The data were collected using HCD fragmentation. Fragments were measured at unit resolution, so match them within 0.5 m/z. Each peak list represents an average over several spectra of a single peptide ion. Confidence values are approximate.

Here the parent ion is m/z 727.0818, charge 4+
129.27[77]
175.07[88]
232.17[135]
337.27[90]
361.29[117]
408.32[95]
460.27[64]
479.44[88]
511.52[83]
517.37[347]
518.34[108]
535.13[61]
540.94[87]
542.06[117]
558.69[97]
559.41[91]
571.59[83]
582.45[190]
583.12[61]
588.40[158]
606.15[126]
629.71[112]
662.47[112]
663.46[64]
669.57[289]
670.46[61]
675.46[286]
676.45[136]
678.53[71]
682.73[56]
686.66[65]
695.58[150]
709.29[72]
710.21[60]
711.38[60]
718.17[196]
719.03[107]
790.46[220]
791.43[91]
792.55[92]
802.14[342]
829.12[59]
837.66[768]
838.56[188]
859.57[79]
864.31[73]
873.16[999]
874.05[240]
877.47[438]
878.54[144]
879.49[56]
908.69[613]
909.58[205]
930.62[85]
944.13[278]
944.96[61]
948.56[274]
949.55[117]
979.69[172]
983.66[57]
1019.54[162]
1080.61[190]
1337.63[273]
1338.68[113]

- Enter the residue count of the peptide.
  The peptide has 30 residues.

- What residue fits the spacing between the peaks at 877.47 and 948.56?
  A gap of 71.09 fits alanine (A), residue mass 71.04.

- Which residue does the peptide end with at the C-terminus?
  R, that is, arginine.

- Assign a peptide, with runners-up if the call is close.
  AEDGGDRDHQQQPPAAAAAAASDSAGVEGR, probability 99%

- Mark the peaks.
  175.07 (y1); 232.17 (y2); 361.29 (y3); 460.27 (y4); 517.37 (y5); 518.34 (y5+i); 535.13 (b15³⁺); 558.69 (b16³⁺); 582.45 (b17³⁺); 588.40 (y6); 606.15 (b18³⁺); 629.71 (b19³⁺); 669.57 (b12²⁺); 675.46 (y7); 676.45 (y7+i); 718.17 (b13²⁺); 790.46 (y8); 791.43 (y8+i); 802.14 (b15²⁺); 837.66 (b16²⁺); 859.57 (y9-H2O); 873.16 (b17²⁺); 877.47 (y9); 878.54 (y9+i); 908.69 (b18²⁺); 944.13 (b19²⁺); 948.56 (y10); 949.55 (y10+i); 979.69 (b20²⁺); 1019.54 (y11); 1337.63 (b12); 1338.68 (b12+i)